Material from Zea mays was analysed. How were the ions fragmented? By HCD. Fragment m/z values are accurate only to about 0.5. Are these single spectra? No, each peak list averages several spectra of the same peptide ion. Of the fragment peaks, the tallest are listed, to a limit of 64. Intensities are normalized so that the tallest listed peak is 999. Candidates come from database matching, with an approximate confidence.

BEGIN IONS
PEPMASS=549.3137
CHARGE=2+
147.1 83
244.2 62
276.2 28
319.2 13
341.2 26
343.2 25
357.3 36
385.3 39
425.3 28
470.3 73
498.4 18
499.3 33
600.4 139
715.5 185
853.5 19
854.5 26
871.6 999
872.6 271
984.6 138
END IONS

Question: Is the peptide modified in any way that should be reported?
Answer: No, none.

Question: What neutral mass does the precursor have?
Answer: 1096.613 Da = 2 × (m/z − 1.00728).

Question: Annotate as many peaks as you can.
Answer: y1+ 147.1, y2+ 276.2, b5+ 498.4, y5+ 600.4, y6+ 715.5, y8-H2O+ 853.5, y8-NH3+ 854.5, y8+ 871.6, y8+ isotope 872.6, y9+ 984.6

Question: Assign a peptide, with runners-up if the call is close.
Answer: IIGVDINPEK, near certain

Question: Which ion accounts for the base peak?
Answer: m/z 871.6 represents y8+, namely the last 8 residues (GVDINPEK), charge 1+.